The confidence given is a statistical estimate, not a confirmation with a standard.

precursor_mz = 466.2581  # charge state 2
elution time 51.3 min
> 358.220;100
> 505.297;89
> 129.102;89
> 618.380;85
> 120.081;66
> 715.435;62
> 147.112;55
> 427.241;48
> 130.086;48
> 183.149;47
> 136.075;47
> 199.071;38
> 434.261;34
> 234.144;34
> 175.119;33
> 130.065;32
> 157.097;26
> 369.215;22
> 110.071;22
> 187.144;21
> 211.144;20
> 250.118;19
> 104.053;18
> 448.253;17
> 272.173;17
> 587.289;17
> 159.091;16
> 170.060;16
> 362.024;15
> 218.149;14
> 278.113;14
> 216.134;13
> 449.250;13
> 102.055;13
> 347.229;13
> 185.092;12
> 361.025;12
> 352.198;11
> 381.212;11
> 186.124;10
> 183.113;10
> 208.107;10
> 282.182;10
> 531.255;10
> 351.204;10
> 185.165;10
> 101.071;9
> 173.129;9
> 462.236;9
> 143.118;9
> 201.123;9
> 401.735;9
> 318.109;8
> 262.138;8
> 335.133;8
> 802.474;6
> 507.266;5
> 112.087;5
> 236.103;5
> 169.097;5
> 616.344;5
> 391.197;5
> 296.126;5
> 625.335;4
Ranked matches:
- (ac)-SSPLASLSK, probability 99%
PTMs: acetylation on the N-terminus
Chemical formula: C40H70N10O15
Calculated mass: 930.5022 Da
Source protein: UBX domain-containing protein 11 (UBXN11, Q5T124)
Residues: 2-10
Neutral mass: 930.502 Da
Order not fixed by the main ion series: none
Ion assignments:
358.220,y7++
505.297,y5
129.102,y1-H2O
618.380,y6
715.435,y7
147.112,y1
130.086,y1-NH3
183.149,int PL-CO
199.071,b2-H2O
434.261,y4
234.144,y2
157.097,int SP-CO
369.215,int SPLA
211.144,int PL
216.134,y2-H2O
102.055,a1
347.229,y3
185.092,int SP
183.113,int SL-H2O
282.182,int PLA
173.129,int SL-CO
201.123,int SL
401.735,y8++
296.126,b3-H2O

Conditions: The sample was prepared from Homo sapiens. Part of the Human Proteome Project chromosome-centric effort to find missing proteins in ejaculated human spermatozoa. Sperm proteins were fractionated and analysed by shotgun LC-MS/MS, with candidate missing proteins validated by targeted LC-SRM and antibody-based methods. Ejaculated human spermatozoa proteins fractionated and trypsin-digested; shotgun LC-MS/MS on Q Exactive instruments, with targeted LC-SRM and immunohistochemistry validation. Conditions of this sample: material: ejaculated spermatozoa. Protein digestion was performed with trypsin. Fragmentation used: HCD.